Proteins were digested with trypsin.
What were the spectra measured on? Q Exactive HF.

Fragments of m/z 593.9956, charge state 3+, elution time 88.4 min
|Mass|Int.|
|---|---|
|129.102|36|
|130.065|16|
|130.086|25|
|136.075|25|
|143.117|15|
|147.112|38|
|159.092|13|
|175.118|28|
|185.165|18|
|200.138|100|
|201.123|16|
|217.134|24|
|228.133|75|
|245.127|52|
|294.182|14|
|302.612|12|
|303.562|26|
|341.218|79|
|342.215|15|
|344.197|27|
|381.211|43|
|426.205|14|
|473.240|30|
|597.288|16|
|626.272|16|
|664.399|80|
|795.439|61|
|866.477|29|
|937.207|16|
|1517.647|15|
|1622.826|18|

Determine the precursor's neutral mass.
(m/z − 1.00728) × 3 = 1778.965 Da.

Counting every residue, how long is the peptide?
16 amino acid residues.

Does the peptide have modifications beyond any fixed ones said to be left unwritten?
The answer is no.

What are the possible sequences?
NLIPFVETAMGLLSFK, confident

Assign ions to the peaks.
129.102 → y1-H2O
130.086 → y1-NH3
147.112 → y1
200.138 → a2
201.123 → LS internal
217.134 → PF-CO internal
228.133 → b2
245.127 → PF internal
294.182 → y2
341.218 → b3
344.197 → PFV internal
381.211 → y3
473.240 → PFVE internal
664.399 → y6
795.439 → y7
866.477 → y8